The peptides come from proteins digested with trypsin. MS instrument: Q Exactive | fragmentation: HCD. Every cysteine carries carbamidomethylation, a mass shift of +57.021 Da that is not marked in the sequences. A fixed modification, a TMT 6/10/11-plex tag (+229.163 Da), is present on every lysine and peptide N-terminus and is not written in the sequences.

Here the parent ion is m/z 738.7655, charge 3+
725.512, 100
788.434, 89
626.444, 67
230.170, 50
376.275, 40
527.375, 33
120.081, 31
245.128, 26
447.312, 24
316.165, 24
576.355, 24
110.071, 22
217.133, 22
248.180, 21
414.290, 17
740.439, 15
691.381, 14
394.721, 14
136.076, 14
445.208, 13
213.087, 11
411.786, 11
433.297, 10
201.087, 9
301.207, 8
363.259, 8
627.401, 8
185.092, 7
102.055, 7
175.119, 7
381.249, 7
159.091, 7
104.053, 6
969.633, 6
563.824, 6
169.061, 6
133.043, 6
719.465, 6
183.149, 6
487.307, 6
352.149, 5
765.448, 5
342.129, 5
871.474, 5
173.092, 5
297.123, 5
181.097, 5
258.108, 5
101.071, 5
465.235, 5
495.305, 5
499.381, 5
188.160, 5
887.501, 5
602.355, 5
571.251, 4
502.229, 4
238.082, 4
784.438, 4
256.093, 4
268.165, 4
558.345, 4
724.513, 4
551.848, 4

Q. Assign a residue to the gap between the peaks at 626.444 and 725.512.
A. Observed 99.068, residue mass 99.068, matched to valine (V).

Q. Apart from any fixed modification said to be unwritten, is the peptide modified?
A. No, there is none to report.

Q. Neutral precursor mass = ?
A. The calculation (m/z − 1.00728) × 3 returns 2213.275 Da.

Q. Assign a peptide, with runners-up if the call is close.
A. ALIVVPFAEGSIPDEAK (99%)

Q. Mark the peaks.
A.
- 725.512: b5
- 788.434: y5
- 626.444: b4
- 230.170: cleaved tag
- 376.275: y1
- 527.375: b3
- 120.081: immonium F
- 245.128: internal-PF
- 447.312: y2
- 316.165: internal-PFA
- 576.355: y3
- 217.133: internal-PF-CO
- 414.290: b2
- 691.381: y4
- 394.721: y5++
- 445.208: internal-PFAE
- 213.087: internal-PD
- 201.087: internal-AE
- 301.207: b1
- 185.092: internal-PD-CO
- 102.055: immonium E
- 969.633: b7
- 342.129: internal-PDE
- 173.092: internal-AE-CO
- 258.108: internal-AEG
- 499.381: a3
- 502.229: internal-PFAEG
- 558.345: y3-H2O

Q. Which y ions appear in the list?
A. y1, y2, y3, y4 and y5.

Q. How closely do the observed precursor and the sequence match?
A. The calculated m/z equals 738.7644; accordingly, the error equals +1.5 ppm.